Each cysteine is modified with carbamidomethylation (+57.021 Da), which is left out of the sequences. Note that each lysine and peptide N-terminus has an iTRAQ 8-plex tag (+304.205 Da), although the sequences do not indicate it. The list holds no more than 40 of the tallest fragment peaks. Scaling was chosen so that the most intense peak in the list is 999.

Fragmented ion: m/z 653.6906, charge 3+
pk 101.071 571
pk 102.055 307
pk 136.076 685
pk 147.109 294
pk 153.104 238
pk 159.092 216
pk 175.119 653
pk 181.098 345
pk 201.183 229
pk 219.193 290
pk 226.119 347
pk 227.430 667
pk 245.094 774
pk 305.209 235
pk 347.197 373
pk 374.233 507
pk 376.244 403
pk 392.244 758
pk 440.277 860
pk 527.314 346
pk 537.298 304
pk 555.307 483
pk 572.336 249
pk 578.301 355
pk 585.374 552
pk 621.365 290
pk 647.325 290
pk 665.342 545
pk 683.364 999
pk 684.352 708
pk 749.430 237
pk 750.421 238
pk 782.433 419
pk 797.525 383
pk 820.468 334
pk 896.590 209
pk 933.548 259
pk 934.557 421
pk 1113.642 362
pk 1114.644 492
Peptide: SYQVPM(ox)LAQLSVFR (prob. 0.99)
Calculated mass: 1958.0602 Da
Share of listed intensity explained: 42%
Cleavages seen: 9 of 13
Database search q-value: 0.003
Assignments:
m/z 683.364: b3
m/z 392.244: b1
m/z 136.076: imm(Y)
m/z 175.119: y1
m/z 101.071: imm(Q)
m/z 1114.644: y10-CH4SO isotope
m/z 555.307: b2
m/z 782.433: b4
m/z 1113.642: y10-CH4SO
m/z 527.314: a2
m/z 820.468: y7
m/z 537.298: b2-H2O
m/z 621.365: y5
m/z 933.548: y8
m/z 749.430: y6

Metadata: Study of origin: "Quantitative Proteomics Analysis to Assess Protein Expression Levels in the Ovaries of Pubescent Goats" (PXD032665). The sample originates from Capra hircus. Sample details: strain: Anhui white goat; material: ovary; itraq mix: prepubertal and pubertal ovaries. Digestion: trypsin. The data come from Q Exactive HF.